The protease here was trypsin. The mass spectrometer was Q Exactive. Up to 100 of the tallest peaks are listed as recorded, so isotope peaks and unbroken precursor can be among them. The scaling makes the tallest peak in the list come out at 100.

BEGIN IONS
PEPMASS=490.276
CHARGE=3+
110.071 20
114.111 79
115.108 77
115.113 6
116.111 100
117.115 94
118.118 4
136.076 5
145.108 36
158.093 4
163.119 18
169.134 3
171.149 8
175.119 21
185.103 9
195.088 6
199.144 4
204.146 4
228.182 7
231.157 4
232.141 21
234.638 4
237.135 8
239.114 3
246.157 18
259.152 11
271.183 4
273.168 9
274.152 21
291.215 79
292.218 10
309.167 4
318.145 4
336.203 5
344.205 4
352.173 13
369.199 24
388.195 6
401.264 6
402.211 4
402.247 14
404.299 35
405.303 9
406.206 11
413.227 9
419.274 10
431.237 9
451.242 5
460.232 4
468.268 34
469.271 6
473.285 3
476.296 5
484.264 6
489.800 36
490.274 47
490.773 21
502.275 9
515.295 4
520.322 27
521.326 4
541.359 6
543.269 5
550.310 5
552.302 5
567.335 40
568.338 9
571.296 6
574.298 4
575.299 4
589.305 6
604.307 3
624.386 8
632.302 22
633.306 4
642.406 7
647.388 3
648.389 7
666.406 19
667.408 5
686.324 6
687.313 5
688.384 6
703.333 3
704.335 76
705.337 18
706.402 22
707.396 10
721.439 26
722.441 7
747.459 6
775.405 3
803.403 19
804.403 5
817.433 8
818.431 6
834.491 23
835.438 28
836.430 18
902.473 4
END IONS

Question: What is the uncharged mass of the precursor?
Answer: 1467.806 Da. Working: subtract the proton mass 1.00728 from the m/z, then multiply by 3.

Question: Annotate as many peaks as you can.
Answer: 175.119 -> y1, 232.141 -> y2, 369.199 -> y3, 185.103 -> y3++, 468.268 -> y4, 234.638 -> y4++, 567.335 -> y5, 666.406 -> y6, 484.264 -> y9++, 273.168 -> b1, 344.205 -> b2, 431.237 -> b3, 502.275 -> b4, 589.305 -> b5, 704.335 -> b6, 803.403 -> b7, 902.473 -> b8, 158.093 -> y1-NH3, 352.173 -> y3-NH3, 451.242 -> y4-NH3, 550.310 -> y5-NH3, 413.227 -> b3-H2O, 571.296 -> b5-H2O, 686.324 -> b6-H2O, 687.313 -> b6-NH3, 775.405 -> a7, 490.274 -> p+++, 336.203 -> internal VVH, 110.071 -> imm(H), 145.108 -> whole tag, 114.111 -> reporter ion, 115.108 -> reporter ion, 115.113 -> reporter ion, 116.111 -> reporter ion, 117.115 -> reporter ion, 118.118 -> reporter ion M+1, 469.271 -> y4 M+1, 568.338 -> y5 M+1, 667.408 -> y6 M+1, 705.337 -> b6 M+1, 804.403 -> b7 M+1

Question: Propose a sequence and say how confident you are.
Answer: (+144.10)-QASASDVVVVHGR [0.90]

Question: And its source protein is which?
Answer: 3-ketoacyl-CoA thiolase A, peroxisomal (Acaa1a, Q921H8), residues 32 to 44; it is shared, with other genes numbering 1.

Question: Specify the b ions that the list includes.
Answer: b1, b2, b3, b4, b5, b6, b7 and b8.